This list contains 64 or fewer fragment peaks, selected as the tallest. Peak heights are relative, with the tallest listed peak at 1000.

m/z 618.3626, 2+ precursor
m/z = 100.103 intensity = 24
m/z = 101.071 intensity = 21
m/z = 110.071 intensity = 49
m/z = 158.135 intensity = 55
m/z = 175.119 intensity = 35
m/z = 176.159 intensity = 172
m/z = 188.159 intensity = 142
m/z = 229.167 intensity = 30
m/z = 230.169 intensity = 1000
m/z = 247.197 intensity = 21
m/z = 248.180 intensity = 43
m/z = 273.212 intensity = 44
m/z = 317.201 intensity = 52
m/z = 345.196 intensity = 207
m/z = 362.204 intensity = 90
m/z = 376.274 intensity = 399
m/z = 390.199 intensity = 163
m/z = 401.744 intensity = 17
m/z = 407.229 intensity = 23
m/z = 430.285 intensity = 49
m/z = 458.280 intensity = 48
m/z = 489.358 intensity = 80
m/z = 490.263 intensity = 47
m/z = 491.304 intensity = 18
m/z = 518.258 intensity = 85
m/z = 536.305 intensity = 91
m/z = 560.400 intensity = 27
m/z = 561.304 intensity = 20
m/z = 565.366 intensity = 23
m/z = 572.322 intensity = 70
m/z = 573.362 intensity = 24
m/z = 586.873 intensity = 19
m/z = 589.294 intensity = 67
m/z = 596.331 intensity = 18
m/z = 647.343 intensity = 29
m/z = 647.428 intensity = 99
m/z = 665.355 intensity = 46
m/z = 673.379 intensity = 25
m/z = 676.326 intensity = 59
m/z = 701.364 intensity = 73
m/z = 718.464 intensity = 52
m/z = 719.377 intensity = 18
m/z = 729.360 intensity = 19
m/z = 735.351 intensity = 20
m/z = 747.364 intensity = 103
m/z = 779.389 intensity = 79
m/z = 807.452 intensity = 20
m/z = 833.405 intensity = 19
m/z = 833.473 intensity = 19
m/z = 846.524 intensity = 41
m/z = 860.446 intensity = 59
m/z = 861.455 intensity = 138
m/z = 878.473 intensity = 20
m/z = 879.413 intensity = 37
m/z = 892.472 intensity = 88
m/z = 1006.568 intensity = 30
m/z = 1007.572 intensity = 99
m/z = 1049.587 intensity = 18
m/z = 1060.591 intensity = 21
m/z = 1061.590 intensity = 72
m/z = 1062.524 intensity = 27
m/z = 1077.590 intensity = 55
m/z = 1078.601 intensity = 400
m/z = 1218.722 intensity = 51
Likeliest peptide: [+229.1629]-C[+57.0215]QASAIK[+229.1629]
Posterior probability: 99%
PTMs: a TMT 6/10/11-plex tag on the N-terminus, carbamidomethylation on C1 and a TMT 6/10/11-plex tag on K7; Formula: C47[13C]8H96N12[15N]2O15S; Monoisotopic mass: 1234.7109 Da; Precursor error: -0.2 ppm; Bonds covered: 6 of 6; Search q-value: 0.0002; Source protein: EGF-like domain-containing protein (NEMVEDRAFT_v1g182469, A7RVN4); Location: 208-214; Order not shown by the fragments: none
Fragment assignments:
230.169  tag ion
376.274  y1
390.199  b1
747.364  b5
647.428  y4
362.204  a1
518.258  b2
489.358  y2
589.294  b3
676.326  b4
860.446  b6
718.464  y5
490.263  a2
846.524  y6
560.400  y3
101.071  imm Q
561.304  a3

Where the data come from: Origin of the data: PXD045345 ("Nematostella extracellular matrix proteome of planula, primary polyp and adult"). The analysed material came from Nematostella vectensis. Sample details: material: decellularized mesoglea (extracellular matrix). Digest: trypsin. These spectra were measured on Q Exactive.